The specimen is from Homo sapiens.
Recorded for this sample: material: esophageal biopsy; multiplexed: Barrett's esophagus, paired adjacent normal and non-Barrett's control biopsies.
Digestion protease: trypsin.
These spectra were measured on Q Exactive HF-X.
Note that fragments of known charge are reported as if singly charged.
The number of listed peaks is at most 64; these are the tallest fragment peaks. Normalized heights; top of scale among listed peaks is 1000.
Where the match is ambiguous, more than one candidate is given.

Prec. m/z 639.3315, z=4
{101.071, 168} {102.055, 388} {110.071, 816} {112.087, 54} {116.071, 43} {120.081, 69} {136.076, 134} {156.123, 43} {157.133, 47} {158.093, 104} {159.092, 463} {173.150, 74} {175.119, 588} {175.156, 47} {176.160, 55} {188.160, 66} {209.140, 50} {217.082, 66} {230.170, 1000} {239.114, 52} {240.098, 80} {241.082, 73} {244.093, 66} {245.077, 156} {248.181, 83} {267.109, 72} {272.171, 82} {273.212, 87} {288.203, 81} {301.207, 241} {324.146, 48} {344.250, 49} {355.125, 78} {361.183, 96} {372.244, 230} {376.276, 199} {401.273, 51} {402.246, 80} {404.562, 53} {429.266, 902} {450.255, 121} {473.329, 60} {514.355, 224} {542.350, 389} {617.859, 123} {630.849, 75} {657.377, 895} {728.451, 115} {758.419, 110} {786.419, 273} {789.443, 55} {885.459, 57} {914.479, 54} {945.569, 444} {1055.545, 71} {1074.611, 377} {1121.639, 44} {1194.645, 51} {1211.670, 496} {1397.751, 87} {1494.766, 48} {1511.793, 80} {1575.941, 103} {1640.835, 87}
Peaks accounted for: immonium Q 101.071; immonium E 102.055; immonium H 110.071; immonium R-17 112.087; y1-17 158.093; immonium W 159.092; y1 175.119; int DE-28 217.082; cleaved tag 230.170; int HE-28 239.114; int EN 244.093; int DE 245.077; int HE 267.109; a1 273.212; y2 288.203; b1 301.207; int WH 324.146; a2 344.250; b2 372.244; a3 401.273; y3 402.246; y8^3+ 404.562; b3 429.266; a4 514.355; b4 542.350; b5 657.377; b6 786.419; b7 914.479; y6 945.569; y7 1074.611; y8-17 1194.645; y8 1211.670; y9 1397.751; y10-17 1494.766; y10 1511.793; y11 1640.835
Match: [TMT6plex]-AAGIDEQENWHEGK[TMT6plex]ENIR [confident]
Molecular formula: C104[13C]8H174N30[15N]2O36
Monoisotopic mass: 2553.2978 Da
Precursor error: -0.3 ppm
Share of listed intensity explained: 81%
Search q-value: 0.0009
From protein: Cytosol aminopeptidase (LAP3, P28838)
Residues: 105-122
Precursor neutral mass: 2553.297 Da
Stretches of unproven order: G13-E15